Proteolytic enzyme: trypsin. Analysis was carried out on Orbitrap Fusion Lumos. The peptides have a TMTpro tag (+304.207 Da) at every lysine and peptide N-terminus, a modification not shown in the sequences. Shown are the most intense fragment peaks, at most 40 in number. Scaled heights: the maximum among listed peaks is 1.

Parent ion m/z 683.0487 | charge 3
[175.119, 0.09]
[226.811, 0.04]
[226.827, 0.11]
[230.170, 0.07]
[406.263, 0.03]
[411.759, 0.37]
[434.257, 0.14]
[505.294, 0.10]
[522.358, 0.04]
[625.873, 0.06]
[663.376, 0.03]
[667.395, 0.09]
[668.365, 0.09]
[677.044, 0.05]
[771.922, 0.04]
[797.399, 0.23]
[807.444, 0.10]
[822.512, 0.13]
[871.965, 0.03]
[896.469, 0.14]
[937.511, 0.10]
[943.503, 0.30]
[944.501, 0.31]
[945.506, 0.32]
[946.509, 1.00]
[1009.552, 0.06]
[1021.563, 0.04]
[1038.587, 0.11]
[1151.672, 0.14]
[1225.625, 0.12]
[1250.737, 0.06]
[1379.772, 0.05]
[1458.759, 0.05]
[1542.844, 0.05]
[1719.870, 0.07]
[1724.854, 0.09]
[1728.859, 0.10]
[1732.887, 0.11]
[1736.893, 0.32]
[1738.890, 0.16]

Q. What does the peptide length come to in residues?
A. 12 residues long.

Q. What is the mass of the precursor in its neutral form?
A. It is 2046.124 Da, since (m/z − 1.00728) × 3 gives that value.

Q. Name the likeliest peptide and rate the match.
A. EAYEVLTDSQKR [0.99]

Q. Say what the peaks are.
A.
m/z 175.119: y1
m/z 822.512: y4
m/z 411.759: y4^2+
m/z 1038.587: y6
m/z 1151.672: y7
m/z 1250.737: y8
m/z 625.873: y8^2+
m/z 1379.772: y9
m/z 1542.844: y10
m/z 771.922: y10^2+
m/z 807.444: y11^2+
m/z 434.257: b1
m/z 505.294: b2
m/z 797.399: b4
m/z 896.469: b5
m/z 1009.552: b6
m/z 1225.625: b8
m/z 1021.563: y6-17
m/z 406.263: a1
m/z 677.044: parent-18^3+

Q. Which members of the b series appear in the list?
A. b1, b2, b4, b5, b6 and b8.

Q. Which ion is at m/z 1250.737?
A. The peak at m/z 1250.737 is the ion y8, which here means the last 8 residues (VLTDSQKR), charge 1+.